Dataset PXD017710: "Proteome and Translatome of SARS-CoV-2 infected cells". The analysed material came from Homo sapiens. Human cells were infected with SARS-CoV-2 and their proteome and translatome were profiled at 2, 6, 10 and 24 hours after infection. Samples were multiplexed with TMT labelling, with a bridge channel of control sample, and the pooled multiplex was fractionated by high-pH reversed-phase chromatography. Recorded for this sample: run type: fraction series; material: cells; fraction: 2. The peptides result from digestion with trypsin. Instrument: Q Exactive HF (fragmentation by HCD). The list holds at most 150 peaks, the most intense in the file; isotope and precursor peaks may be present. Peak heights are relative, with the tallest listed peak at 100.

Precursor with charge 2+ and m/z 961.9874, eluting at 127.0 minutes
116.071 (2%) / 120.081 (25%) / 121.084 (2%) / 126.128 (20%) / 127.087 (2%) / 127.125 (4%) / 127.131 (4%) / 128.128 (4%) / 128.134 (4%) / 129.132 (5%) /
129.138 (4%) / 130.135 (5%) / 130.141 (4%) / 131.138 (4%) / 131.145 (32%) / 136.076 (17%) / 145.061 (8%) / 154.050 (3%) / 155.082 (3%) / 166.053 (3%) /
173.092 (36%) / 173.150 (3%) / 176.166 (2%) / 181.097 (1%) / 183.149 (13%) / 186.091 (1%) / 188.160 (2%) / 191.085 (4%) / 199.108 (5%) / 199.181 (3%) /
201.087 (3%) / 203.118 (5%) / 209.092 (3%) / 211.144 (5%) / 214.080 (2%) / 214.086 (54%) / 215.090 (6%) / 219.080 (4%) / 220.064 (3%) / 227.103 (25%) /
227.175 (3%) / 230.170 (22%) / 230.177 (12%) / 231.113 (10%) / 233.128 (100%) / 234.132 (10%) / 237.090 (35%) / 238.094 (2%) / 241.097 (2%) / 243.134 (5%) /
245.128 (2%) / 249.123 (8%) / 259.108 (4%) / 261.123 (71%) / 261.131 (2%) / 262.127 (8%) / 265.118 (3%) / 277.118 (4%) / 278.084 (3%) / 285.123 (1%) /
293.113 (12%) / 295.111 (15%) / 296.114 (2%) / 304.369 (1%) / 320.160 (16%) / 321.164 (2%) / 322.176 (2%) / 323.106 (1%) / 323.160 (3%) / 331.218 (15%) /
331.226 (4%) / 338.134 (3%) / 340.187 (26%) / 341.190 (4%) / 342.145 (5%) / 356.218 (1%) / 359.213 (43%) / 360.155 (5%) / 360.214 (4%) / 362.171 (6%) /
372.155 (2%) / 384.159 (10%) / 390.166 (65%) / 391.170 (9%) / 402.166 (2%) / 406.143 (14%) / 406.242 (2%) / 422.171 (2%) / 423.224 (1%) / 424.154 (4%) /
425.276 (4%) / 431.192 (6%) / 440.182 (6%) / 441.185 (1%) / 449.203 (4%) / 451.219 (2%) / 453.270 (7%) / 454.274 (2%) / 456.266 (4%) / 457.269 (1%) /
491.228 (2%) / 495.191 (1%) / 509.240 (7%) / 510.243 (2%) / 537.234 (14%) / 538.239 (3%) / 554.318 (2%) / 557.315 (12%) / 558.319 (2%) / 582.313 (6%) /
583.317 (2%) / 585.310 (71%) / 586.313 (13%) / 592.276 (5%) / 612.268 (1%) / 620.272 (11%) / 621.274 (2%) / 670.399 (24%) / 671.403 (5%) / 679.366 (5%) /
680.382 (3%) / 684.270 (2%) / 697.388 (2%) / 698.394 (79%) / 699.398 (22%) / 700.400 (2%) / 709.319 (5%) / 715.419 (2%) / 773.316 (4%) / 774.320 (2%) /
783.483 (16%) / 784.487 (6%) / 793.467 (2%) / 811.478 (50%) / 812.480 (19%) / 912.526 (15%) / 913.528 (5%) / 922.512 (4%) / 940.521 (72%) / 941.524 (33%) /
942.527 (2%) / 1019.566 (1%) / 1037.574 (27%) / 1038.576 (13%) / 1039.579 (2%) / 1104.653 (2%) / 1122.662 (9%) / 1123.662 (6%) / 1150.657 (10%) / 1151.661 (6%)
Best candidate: (+229.16)-EPELLEPIPYEFM(+15.99)A
ID confidence: 0.99
Runners-up: none
Modified residues: a TMT 6/10/11-plex tag on the N-terminus and oxidation on M13
Formula: C87[13C]4H136N15[15N]O27S
Calculated monoisotopic mass: 1921.9586 Da
Share of listed intensity explained: 67%
Cleavages seen: 10 of 13
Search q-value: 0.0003
Measured neutral mass: 1921.960 Da
Order not fixed by the main ion series: P9-E11, M13-A14
Marked peaks:
m/z 237.090: y2
m/z 384.159: y3
m/z 773.316: y6
m/z 359.213: b1
m/z 456.266: b2
m/z 585.310: b3
m/z 698.394: b4
m/z 811.478: b5
m/z 940.521: b6
m/z 1037.574: b7
m/z 1150.657: b8
m/z 173.092: y2-CH4SO
m/z 219.080: y2-H2O
m/z 320.160: y3-CH4SO
m/z 449.203: y4-CH4SO
m/z 495.191: y4-H2O
m/z 612.268: y5-CH4SO
m/z 709.319: y6-CH4SO
m/z 680.382: b4-H2O
m/z 793.467: b5-H2O
m/z 922.512: b6-H2O
m/z 1019.566: b7-H2O
m/z 331.218: a1
m/z 557.315: a3
m/z 670.399: a4
m/z 783.483: a5
m/z 912.526: a6
m/z 1122.662: a8
m/z 322.176: internal PEL-H2O
m/z 340.187: internal PEL
m/z 356.218: internal ELL
m/z 372.155: internal PYE-H2O
m/z 390.166: internal PYE
m/z 406.143: internal EFM(+15.99)-H2O
m/z 422.171: internal YEF-H2O
m/z 424.154: internal EFM(+15.99)
m/z 440.182: internal YEF
m/z 453.270: internal PELL
m/z 537.234: internal PYEF
m/z 582.313: internal PELLE
m/z 679.366: internal PELLEP
m/z 684.270: internal PYEFM(+15.99)
m/z 120.081: immonium F
m/z 136.076: immonium Y
m/z 230.170: cleaved tag
m/z 126.128: reporter
m/z 127.125: reporter
m/z 127.131: reporter
m/z 128.128: reporter
m/z 128.134: reporter
m/z 129.132: reporter
m/z 129.138: reporter
m/z 130.135: reporter
m/z 130.141: reporter
m/z 131.138: reporter
m/z 131.145: reporter
m/z 121.084: immonium F M+1
m/z 238.094: y2 M+1
m/z 321.164: y3-CH4SO M+1
m/z 341.190: internal PEL M+1
m/z 360.214: b1 M+1
m/z 391.170: internal PYE M+1
m/z 441.185: internal YEF M+1
m/z 454.274: internal PELL M+1
m/z 457.269: b2 M+1
m/z 538.239: internal PYEF M+1
m/z 558.319: a3 M+1
m/z 583.317: internal PELLE M+1
m/z 586.313: b3 M+1
m/z 671.403: a4 M+1
m/z 699.398: b4 M+1
m/z 700.400: b4 M+2
m/z 774.320: y6 M+1
m/z 784.487: a5 M+1
m/z 812.480: b5 M+1
m/z 913.528: a6 M+1
m/z 941.524: b6 M+1
m/z 942.527: b6 M+2
m/z 1038.576: b7 M+1
m/z 1039.579: b7 M+2
m/z 1123.662: a8 M+1
m/z 1151.661: b8 M+1